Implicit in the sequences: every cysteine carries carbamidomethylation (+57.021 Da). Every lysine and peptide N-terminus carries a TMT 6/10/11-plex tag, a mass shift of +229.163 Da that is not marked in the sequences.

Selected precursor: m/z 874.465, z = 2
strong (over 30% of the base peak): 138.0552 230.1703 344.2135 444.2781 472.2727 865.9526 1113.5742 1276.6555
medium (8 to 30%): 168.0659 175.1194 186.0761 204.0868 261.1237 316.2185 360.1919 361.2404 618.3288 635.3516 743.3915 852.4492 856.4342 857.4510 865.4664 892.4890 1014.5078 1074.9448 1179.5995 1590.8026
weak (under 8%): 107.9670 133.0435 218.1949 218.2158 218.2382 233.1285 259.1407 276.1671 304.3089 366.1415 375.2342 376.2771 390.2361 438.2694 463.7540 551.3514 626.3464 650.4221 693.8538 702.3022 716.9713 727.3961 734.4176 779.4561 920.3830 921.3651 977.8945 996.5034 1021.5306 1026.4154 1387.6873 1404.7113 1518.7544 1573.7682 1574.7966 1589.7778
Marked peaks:
175.1194  y1
276.1671  y2
375.2342  y3
635.3516  y5
734.4176  y6
892.4890  y8
1021.5306  y9
1179.5995  y11
1276.6555  y12
1404.7113  y13
344.2135  b1
472.2727  b2
626.3464  b4
727.3961  b5
856.4342  b6
1014.5078  b8
1113.5742  b9
259.1407  y2-NH3
618.3288  y5-NH3
1387.6873  y13-NH3
693.8538  y13-H2O^2
996.5034  b8-H2O
316.2185  a1
444.2781  a2
865.9526  prec-NH3^2
233.1285  internal PY-CO
261.1237  internal PY
360.1919  internal VPY
230.1703  tag ion
Interpretation: NQPGTEGTVPYVTR, confident
Modifications: only the fixed ones
Elemental formula: C73[13C]4H123N20[15N]O25
Theoretical neutral mass: 1746.9104 Da
Matched intensity: 65%
Backbone bonds with an ion: 11 of 13
Source protein: Polynucleotide 5'-hydroxyl-kinase NOL9 (Nol9, A0A8I5YBW7)
Observed mass: 1746.915 Da

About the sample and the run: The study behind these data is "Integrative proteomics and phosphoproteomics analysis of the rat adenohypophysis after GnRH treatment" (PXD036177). The material is from Rattus norvegicus. Sample details: material: adenohypophysis; multiplexed conditions: negative control and GnRH (gonadorelin) treated. The proteins underwent trypsin digestion. The measurements used Q Exactive HF as the mass spectrometer and HCD for fragmentation.